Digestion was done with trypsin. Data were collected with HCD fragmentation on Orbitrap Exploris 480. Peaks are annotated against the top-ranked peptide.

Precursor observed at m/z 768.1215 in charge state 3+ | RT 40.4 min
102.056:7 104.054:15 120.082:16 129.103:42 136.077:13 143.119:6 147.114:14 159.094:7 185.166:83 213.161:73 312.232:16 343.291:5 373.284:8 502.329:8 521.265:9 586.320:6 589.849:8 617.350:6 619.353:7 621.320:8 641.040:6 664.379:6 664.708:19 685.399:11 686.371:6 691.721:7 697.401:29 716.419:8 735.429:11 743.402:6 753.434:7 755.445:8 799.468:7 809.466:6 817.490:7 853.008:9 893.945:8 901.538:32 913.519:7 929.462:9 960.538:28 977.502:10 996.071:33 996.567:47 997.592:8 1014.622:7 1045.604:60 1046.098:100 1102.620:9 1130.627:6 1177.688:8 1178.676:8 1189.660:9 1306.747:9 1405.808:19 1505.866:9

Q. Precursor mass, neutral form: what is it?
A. It is 2301.343 Da, since (m/z − 1.00728) × 3 gives that value.

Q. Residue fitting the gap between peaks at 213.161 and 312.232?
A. The step is 99.071; valine (V) has residue mass 99.068 and matches it.

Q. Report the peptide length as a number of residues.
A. It contains 21 residues.

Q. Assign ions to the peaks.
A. y1 +K = 147.114, y3 +LL = 373.284, y4 +E = 502.329, y5 +D = 617.350, y6 +V = 716.419, y8 +GK = 901.538, y9 +I = 1014.622, y10 +Y = 1177.688, y11 +E = 1306.747, y12 +V = 1405.808, y17(2+) = 960.538, y18(2+) +A = 996.071, y18(3+) = 664.379, y19(2+) +V = 1045.604, y19(3+) = 697.401, b2 +VI = 213.161, b3 +V = 312.232, y1-H2O = 129.103, y9-NH3 = 997.592, a2 = 185.166, Imm-E = 102.056, Imm-Y = 136.077, y18(2+) iso1 = 996.567, y19(2+) iso1 = 1046.098

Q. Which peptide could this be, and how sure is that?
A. VIVASEAKVVEYIGKVDELLK
Assignment confidence: almost certain, 99%
Alternative assignments: none close